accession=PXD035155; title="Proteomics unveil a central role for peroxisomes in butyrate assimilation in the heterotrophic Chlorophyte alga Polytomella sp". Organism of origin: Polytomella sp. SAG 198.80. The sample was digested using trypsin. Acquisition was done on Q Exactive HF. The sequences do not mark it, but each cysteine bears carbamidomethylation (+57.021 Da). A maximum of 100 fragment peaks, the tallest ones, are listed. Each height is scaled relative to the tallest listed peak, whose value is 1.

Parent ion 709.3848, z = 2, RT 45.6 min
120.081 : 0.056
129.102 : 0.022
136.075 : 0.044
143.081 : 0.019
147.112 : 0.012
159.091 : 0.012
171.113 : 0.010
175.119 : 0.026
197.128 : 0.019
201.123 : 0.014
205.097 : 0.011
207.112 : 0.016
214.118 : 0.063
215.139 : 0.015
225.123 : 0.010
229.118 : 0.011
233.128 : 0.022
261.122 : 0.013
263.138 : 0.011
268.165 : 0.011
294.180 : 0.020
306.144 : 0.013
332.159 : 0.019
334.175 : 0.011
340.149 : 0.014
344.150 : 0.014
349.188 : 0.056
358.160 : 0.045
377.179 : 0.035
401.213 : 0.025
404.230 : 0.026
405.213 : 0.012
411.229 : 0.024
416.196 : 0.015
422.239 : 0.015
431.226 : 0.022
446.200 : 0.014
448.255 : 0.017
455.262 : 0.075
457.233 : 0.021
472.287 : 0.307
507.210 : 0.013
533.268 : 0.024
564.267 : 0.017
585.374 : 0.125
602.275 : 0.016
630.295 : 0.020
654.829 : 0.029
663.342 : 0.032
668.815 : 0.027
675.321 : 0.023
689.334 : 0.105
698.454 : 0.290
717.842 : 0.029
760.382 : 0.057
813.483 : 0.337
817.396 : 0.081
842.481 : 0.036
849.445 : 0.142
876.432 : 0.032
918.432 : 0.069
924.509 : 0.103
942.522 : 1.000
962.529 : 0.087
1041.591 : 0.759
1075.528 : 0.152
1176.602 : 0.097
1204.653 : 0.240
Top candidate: AAAYVEDLIPSLR
Match probability: 99%
Modifications: none; Calculated mass: 1416.7613 Da; Cleavages seen: 9 of 12
Peaks accounted for: 136.075: immonium Y | 143.081: b2 | 175.119: y1 | 201.123: int(SL) | 214.118: b3 | 229.118: int(VE) | 263.138: int(YV) | 306.144: int(AAY) | 334.175: int(AYV) | 340.149: int(EDL-18) | 349.188: a4 | 358.160: int(EDL) | 377.179: b4 | 405.213: int(AAYV) | 455.262: y4-17 | 472.287: y4 | 507.210: int(YVED) | 585.374: y5 | 698.454: y6 | 813.483: y7 | 924.509: y8-18 | 942.522: y8 | 1041.591: y9 | 1204.653: y10